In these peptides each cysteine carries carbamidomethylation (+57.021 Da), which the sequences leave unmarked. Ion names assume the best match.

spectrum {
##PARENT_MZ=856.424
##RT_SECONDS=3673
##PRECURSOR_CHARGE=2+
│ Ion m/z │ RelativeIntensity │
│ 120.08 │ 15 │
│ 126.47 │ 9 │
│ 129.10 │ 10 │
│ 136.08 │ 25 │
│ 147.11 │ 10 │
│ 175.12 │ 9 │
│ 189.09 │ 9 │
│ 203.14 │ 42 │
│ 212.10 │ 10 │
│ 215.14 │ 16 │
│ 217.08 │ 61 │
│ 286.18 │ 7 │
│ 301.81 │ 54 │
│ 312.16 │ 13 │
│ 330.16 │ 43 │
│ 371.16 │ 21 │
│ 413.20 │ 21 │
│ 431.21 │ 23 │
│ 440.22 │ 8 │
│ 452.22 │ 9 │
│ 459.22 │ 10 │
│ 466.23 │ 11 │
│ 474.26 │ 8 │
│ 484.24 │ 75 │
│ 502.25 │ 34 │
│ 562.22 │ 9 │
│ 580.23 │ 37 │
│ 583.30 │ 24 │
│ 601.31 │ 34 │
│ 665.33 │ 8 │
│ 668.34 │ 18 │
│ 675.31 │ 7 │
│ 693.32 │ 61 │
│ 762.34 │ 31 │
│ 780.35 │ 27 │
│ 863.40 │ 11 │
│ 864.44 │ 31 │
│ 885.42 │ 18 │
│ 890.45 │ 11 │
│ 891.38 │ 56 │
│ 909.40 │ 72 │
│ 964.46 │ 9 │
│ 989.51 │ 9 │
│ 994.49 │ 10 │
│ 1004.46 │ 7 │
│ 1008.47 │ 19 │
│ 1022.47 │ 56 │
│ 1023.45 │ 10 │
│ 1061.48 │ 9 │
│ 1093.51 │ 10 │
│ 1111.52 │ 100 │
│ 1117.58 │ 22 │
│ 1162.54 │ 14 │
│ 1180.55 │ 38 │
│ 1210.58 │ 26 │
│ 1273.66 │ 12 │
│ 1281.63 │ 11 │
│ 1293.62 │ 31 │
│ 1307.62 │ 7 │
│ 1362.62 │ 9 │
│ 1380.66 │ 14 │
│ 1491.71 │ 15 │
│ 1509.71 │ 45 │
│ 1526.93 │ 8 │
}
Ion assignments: a2 (189.09); y2 (203.14); LT internal (215.14); b2 (217.08); LTA internal (286.18); b3-H2O (312.16); b3 (330.16); b4-H2O (413.20); b4 (431.21); a5 (474.26); b5-H2O (484.24); b5 (502.25); PEHSE internal (580.23); b6-H2O (583.30); b6 (601.31); PEHSEL internal (693.32); y8 (885.42); b9 (964.46); y10-H2O (1093.51); y10 (1111.52); b11-H2O (1162.54); b11 (1180.55); y11 (1210.58); y12 (1281.63); b12 (1293.62); b13 (1380.66); b14-H2O (1491.71); b14 (1509.71)
Candidate: TDLTAVPEHSELSELA
Est. probability: 99%
Calculated mass: 1710.8312 Da
Cleavages seen: 11 of 15
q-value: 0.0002
Observed mass: 1710.833 Da
Termini: one end was not made by the enzyme
Order taken from the database: T1-D2, P7-E8, S10-E11, L15-A16

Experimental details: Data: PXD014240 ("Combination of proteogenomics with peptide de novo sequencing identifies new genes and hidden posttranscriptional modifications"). The sample was sourced from Sordaria macrospora. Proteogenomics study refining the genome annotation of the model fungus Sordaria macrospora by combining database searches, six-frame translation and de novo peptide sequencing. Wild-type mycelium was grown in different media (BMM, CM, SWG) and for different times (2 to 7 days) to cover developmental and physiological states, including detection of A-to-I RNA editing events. Digested with trypsin.